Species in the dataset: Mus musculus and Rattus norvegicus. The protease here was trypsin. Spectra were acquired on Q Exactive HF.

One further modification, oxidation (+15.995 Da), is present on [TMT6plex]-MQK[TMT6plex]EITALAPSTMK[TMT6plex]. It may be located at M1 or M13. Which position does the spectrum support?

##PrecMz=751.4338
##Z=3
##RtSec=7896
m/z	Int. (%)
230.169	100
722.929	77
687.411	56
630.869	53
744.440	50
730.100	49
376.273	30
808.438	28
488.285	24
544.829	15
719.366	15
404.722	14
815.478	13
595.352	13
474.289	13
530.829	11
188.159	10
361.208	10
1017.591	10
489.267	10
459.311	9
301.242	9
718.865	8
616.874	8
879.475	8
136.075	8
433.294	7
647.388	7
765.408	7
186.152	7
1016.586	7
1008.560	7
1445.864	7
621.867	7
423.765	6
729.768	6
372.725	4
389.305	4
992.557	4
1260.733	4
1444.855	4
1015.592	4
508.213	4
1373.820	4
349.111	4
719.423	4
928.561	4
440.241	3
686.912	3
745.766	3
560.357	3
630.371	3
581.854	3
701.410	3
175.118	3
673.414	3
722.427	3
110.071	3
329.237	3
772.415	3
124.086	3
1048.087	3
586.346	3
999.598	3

The modification is located at M13, i.e. [TMT6plex]-MQK[TMT6plex]EITALAPSTM[Oxidation]K[TMT6plex]. M13 fits b7²⁺ at 630.869, b8²⁺ at 687.411 and b9²⁺ at 722.929; the alternative, M1, fails to.

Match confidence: firm
Marked peaks: 230.169: intact tag, 722.929: b9²⁺, 687.411: b8²⁺, 630.869: b7²⁺, 744.440: y5-CH4SO, 730.100: prec-CH4SO³⁺, 376.273: y1, 808.438: y5, 488.285: b4²⁺, 544.829: b5²⁺, 404.722: y5²⁺, 815.478: y6-CH4SO, 595.352: b6²⁺, 361.208: b1, 489.267: b2, 459.311: y2-CH4SO, 879.475: y6, 647.388: y4-CH4SO, 1445.864: b9 iso1, 621.867: b7-H2O²⁺, 423.765: b3²⁺, 372.725: y5-CH4SO²⁺, 992.557: y7, 1260.733: b7, 1444.855: b9, 1373.820: b8, 928.561: y7-CH4SO, 440.241: y6²⁺, 560.357: y3-CH4SO, 586.346: b6-H2O²⁺, 999.598: y8-CH4SO